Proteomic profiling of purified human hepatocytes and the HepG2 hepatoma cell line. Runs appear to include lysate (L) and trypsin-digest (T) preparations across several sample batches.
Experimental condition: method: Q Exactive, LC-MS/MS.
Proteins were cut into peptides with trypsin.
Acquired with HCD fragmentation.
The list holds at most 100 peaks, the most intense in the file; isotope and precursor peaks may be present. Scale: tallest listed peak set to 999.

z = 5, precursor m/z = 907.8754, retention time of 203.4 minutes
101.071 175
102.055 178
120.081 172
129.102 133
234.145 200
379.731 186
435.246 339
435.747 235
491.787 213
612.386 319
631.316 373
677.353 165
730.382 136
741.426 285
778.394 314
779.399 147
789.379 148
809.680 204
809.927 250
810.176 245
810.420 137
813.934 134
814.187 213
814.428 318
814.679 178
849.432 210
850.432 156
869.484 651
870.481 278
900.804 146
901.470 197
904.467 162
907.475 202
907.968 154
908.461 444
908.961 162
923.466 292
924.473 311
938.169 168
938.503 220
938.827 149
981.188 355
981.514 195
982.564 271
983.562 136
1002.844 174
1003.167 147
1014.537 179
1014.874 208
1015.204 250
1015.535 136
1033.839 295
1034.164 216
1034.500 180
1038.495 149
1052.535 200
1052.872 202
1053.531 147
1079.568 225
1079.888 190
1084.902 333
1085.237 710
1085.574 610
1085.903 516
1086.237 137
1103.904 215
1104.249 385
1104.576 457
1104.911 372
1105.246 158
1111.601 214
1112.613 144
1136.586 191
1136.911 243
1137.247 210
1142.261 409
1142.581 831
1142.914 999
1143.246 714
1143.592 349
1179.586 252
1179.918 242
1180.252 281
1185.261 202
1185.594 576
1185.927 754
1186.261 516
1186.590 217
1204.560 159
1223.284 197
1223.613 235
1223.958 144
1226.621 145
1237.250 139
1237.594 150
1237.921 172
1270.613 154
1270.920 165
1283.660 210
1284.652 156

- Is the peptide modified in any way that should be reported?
  Yes - deamidation on N10.

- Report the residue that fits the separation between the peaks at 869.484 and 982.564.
  The gap comes to 113.080. The residue that fits is leucine or isoleucine (L/I), residue mass 113.084.

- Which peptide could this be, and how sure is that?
  IRTLQEQLEN[Deamidated]GPNTQLARLQQENSILRDALNQATSQVESK
Chance of being right: 95%

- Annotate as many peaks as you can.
  1185.927: y32+++ 13C2; 1085.237: y29+++ 13C; 869.484: b7; 1085.574: y29+++ 13C2; 1185.594: y32+++ 13C; 1085.903: y29+++ 13C3; 1186.261: y32+++ 13C3; 1142.261: y31+++; 435.246: b7++; 1084.902: y29+++; 612.386: b5; 778.394: y7; 741.426: b6; 870.481: b7 13C; 982.564: b8; 1015.204: y27+++ 13C2; 435.747: b7++ 13C; 938.503: y25+++ 13C; 1103.904: y30+++; 1111.601: b9; 491.787: b8++; 849.432: y8; 1283.660: b11; 1014.874: y27+++ 13C; 1052.872: y28+++ 13C; 1185.261: y32+++; 1052.535: y28+++; 234.145: y2; 1014.537: y27+++; 102.055: imm(E); 101.071: imm(Q); 938.169: y25+++; 677.353: y6; 904.467: precursor-NH3^5; 850.432: y8 13C; 779.399: y7 13C; 1226.621: b10; 1112.613: b9 13C; 1015.535: y27+++ 13C3; 983.562: b8 13C; 129.102: y1-H2O

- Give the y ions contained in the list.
  y2, y6, y7, y8, y25, y27, y28, y29, y30, y31 and y32.

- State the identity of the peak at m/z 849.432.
  Ion y8 is the peak at m/z 849.432: the last 8 residues (ATSQVESK), charge 1+.

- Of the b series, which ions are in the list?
  b5, b6, b7, b8, b9, b10 and b11.